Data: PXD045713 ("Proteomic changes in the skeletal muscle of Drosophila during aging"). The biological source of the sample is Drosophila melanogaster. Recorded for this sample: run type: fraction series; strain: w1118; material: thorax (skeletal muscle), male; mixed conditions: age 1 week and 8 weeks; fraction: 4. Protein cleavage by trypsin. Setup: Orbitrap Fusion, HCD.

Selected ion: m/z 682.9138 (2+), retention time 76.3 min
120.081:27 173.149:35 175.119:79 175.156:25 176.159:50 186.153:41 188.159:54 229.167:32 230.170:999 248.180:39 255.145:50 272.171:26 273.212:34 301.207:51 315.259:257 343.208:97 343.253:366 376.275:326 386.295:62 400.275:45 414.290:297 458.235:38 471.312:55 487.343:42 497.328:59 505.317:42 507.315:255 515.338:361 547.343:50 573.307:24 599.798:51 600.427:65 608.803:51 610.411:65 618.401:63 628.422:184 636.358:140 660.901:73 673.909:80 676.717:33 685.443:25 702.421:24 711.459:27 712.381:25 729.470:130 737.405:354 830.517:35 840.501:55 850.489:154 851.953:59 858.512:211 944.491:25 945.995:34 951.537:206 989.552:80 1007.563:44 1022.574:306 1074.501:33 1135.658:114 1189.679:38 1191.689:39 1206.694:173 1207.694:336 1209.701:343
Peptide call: (tmt)-LATITEMK(tmt)
ID confidence: secure, 99%
Theoretical neutral mass: 1363.8151 Da; Precursor error: -1.5 ppm; Bonds covered: 7 of 7; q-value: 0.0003; Protein: WD repeat-containing protein 26 homolog (CG7611, Q7K0L4); Protein positions: 164-171; Observed mass: 1363.813 Da; Residues whose order the peaks leave open: none
Interpreted peaks:
376.275 y1
507.315 y2
636.358 y3
737.405 y4
850.489 y5
951.537 y6
1022.574 y7
343.253 b1
414.290 b2
515.338 b3
628.422 b4
729.470 b5
858.512 b6
989.552 b7
497.328 b3-H2O
610.411 b4-H2O
711.459 b5-H2O
840.501 b6-H2O
315.259 a1
386.295 a2
487.343 a3
600.427 a4
830.517 a6
673.909 prec-H2O 2+
230.170 whole tag